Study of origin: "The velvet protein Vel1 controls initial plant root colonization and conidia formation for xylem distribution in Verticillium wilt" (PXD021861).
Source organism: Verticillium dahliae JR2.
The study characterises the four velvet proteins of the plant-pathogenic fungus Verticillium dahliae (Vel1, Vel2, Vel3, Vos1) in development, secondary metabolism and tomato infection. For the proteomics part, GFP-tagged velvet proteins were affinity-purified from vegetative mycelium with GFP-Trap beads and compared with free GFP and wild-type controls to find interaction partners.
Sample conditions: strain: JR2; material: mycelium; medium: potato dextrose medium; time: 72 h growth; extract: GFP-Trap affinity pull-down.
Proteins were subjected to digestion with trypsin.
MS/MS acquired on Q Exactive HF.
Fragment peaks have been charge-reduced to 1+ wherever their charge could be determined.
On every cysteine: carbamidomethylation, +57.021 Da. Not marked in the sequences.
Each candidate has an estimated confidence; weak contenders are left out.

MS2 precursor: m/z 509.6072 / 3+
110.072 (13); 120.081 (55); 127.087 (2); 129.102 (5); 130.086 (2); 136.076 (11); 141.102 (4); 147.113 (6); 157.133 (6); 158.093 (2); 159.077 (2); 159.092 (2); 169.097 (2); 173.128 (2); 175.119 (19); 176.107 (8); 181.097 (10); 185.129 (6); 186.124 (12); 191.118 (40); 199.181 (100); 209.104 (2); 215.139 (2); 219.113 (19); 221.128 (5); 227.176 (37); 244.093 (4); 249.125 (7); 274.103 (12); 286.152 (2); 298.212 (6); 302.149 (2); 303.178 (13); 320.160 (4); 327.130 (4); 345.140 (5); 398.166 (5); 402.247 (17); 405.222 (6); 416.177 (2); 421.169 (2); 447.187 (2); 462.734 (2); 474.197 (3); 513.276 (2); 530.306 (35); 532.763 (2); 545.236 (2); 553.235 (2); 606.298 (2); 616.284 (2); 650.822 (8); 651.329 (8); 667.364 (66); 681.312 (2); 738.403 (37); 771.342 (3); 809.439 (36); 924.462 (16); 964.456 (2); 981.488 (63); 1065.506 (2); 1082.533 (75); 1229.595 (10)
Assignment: IIAFTGDAAHQVQR
Confidence: secure
Could also be: n/a
Molecular formula: C67H107N21O20 | Mass error: -0.2 ppm | Backbone bonds with an ion: 12 of 13 | Protein match: Alanine--tRNA ligase (ALA1, A0A2J8DPF8) | Taxon: Verticillium dahliae | Stretches of unproven order: none
Interpreted peaks:
110.072 (13) "imm. H"; 120.081 (55) "imm. F"; 127.087 (2) "?"; 129.102 (5) "?"; 130.086 (2) "?"; 136.076 (11) "?"; 141.102 (4) "?"; 147.113 (6) "?"; 157.133 (6) "int IA-CO"; 158.093 (2) "y1-NH3"; 159.077 (2) "int TG"; 159.092 (2) "?"; 169.097 (2) "?"; 173.128 (2) "?"; 175.119 (19) "y1"; 176.107 (8) "?"; 181.097 (10) "?"; 185.129 (6) "int IA"; 186.124 (12) "?"; 191.118 (40) "int AF-CO"; 199.181 (100) "a2"; 209.104 (2) "int AH"; 215.139 (2) "?"; 219.113 (19) "int AF"; 221.128 (5) "int FT-CO"; 227.176 (37) "b2"; 244.093 (4) "int GDA"; 249.125 (7) "int FT"; 274.103 (12) "int TGD"; 286.152 (2) "y2-NH3"; 298.212 (6) "b3"; 302.149 (2) "int AFT-H2O"; 303.178 (13) "y2"; 320.160 (4) "int AFT"; 327.130 (4) "?"; 345.140 (5) "int TGDA"; 398.166 (5) "?"; 402.247 (17) "y3"; 405.222 (6) "y7²⁺"; 416.177 (2) "?"; 421.169 (2) "int FTGD"; 447.187 (2) "?"; 462.734 (2) "y8²⁺"; 474.197 (3) "?"; 513.276 (2) "y4-NH3"; 530.306 (35) "y4"; 532.763 (2) "y10-H2O²⁺"; 545.236 (2) "?"; 553.235 (2) "?"; 606.298 (2) "y11-H2O²⁺"; 616.284 (2) "?"; 650.822 (8) "y12²⁺"; 651.329 (8) "y12²⁺ M+1"; 667.364 (66) "y5"; 681.312 (2) "?"; 738.403 (37) "y6"; 771.342 (3) "?"; 809.439 (36) "y7"; 924.462 (16) "y8"; 964.456 (2) "y9-NH3"; 981.488 (63) "y9"; 1065.506 (2) "y10-NH3"; 1082.533 (75) "y10"; 1229.595 (10) "y11"